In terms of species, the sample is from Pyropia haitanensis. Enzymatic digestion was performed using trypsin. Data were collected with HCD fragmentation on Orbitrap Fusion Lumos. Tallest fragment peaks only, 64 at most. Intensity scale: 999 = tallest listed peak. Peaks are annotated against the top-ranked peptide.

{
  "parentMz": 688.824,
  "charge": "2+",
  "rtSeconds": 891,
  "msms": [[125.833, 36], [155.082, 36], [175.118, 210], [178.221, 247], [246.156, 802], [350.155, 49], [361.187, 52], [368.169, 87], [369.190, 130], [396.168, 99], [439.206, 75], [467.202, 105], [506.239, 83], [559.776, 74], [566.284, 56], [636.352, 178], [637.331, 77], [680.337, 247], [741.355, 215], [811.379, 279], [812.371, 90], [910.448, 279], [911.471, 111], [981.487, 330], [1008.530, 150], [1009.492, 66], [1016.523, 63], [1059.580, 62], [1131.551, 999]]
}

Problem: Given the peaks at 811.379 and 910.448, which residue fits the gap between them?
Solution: Observed 99.069, residue mass 99.068, matched to valine (V).

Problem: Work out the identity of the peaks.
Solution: y(1) +R at 175.118 | y(3) +AD at 361.187 | y(6) +GVY at 680.337 | y(7) +M at 811.379 | y(8) +V at 910.448 | y(9) +A at 981.487 | y(10)^2 +H at 559.776 | b(4) at 396.168 | b(5) +A at 467.202 | y(4)-H2O at 506.239 | a(4) at 368.169 | a(5) at 439.206

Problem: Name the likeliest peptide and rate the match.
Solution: {"GSNHAVMGVYADR": 0.98}

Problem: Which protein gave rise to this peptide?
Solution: Uncharacterized protein (I4F81_012135, A0ACC3CHT5, Pyropia yezoensis), residues 285 to 297.

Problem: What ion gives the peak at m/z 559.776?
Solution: That peak, m/z 559.776, is y(10)^2: the last 10 residues (HAVMGVYADR), charge 2+.

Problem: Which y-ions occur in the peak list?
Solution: y1, y3, y6, y7, y8, y9 and y10.

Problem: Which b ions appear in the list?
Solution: b4 and b5.